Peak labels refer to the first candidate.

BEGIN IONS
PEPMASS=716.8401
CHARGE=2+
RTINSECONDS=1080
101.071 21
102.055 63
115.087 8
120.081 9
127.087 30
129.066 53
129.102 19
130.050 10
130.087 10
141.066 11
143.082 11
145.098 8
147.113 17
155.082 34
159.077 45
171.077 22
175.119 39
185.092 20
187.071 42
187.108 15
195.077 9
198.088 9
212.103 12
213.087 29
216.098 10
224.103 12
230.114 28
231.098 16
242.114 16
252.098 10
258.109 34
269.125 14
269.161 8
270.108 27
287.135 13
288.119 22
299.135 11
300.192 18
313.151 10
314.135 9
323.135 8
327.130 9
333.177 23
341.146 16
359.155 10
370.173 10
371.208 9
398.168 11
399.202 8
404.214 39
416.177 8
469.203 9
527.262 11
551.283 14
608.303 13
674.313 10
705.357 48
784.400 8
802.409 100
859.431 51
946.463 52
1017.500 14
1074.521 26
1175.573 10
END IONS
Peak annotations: 101.071 is a2, 102.055 is imm(E), 120.081 is imm(F), 127.087 is internal GP-CO, 129.066 is b2, 129.102 is y1-H2O, 130.087 is y1-NH3, 141.066 is internal TG-H2O, 147.113 is y1, 155.082 is internal GP, 159.077 is internal TG, 187.071 is internal GE, 198.088 is internal GAS-H2O, 213.087 is internal ET-H2O, 216.098 is internal GAS, 224.103 is internal SGP-H2O, 230.114 is a3, 231.098 is internal ET, 242.114 is internal SGP, 258.109 is b3, 270.108 is internal GET-H2O, 288.119 is internal GET, 313.151 is internal ASGP, 333.177 is y3, 341.146 is b4-H2O, 359.155 is b4, 398.168 is b5-H2O, 399.202 is internal PPGF, 404.214 is y4, 416.177 is b5, 469.203 is b6-H2O, 527.262 is internal PPGFAG, 551.283 is y5, 608.303 is y6, 705.357 is y7, 784.400 is y8-H2O, 802.409 is y8, 859.431 is y9, 946.463 is y10, 1017.500 is y11, 1074.521 is y12, 1175.573 is y13
Matches:
#1 AGETGASGPPGFAGEK (prob. 99%)
Modified residues: none; Monoisotopic mass: 1431.6630 Da; Error: +1.8 ppm; Explained intensity: 79%; Bond coverage: 13 of 15; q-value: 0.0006; Source protein: Collagen type I alpha 2 chain (COL1A2, F6RTI8); Residues: 829-844; Organism: Equus caballus; Measured neutral mass: 1431.666 Da

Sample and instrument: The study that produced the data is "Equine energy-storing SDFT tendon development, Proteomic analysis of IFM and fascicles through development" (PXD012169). The biological material was derived from Equus caballus. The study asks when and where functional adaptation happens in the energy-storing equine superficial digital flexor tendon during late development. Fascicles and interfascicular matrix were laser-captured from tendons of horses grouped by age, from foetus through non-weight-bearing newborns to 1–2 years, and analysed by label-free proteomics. Conditions of this sample: material: superficial digital flexor tendon interfascicular matrix; time: 1-2 years. Cleavage enzyme: trypsin. MS/MS acquired on Q Exactive.